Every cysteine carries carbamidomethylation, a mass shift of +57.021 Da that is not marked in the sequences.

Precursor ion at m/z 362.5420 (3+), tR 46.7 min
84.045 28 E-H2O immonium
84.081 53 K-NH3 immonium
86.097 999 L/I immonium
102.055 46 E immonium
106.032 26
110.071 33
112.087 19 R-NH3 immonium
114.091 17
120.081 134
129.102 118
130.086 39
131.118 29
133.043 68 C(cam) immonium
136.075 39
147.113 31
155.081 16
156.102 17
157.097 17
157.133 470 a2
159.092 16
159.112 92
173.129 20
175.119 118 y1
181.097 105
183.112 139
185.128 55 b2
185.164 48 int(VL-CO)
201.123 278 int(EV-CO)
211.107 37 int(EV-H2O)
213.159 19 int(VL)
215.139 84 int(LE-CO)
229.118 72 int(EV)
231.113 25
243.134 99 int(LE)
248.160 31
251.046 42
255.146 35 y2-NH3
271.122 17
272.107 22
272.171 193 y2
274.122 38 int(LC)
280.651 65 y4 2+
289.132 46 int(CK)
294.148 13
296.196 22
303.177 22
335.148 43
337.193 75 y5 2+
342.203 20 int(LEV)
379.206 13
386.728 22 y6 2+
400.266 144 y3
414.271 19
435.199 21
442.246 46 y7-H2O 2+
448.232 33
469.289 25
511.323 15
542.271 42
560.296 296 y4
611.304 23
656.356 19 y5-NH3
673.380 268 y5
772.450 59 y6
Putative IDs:
- ALEVLCKPR	0.99
PTMs: only the fixed ones
Theoretical neutral mass: 1084.6063 Da
Explained intensity: 74%
Species: Homo sapiens
Observed mass: 1084.604 Da
Stretches of unproven order: A1-L2

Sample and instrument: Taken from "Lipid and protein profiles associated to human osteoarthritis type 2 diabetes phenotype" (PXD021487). Sample organism: Homo sapiens. Experimental condition: material: cartilage tissue; clinical group: osteoarthritis; extract: tryptic peptide digest. The protease used was trypsin. Instrument: Q Exactive; fragmentation: HCD.